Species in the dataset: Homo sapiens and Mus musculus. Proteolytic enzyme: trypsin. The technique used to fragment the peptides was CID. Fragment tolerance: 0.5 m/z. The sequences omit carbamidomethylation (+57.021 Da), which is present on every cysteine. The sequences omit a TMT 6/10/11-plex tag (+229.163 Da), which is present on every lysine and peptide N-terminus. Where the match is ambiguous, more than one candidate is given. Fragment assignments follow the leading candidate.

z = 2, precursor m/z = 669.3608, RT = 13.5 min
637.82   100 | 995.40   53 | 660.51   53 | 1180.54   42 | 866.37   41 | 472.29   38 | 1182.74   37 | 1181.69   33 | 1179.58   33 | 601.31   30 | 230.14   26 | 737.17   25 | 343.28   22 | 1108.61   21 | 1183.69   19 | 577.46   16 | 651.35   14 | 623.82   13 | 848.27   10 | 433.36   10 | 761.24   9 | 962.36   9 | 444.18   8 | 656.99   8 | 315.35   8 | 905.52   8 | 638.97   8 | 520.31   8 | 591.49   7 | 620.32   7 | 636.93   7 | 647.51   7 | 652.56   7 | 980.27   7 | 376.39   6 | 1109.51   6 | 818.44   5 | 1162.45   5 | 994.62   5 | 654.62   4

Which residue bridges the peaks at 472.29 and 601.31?
A gap of 129.02 fits glutamate (E), residue mass 129.04.

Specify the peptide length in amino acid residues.
8 amino acid residues.

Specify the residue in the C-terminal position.
Lysine (K)

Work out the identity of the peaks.
ion	m/z
y1	376.39
y2	433.36
y3	520.31
y4	577.46
y5	737.17
y6	866.37
y7	995.40
b1	343.28
b2	472.29
b3	601.31
b4	761.24
b5	818.44
b6	905.52
b7	962.36
y6-18	848.27
a1	315.35
a2	444.18
p-18^2	660.51

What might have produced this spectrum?
LEECGSGK
Certainty: confident, 99%
Next best: none close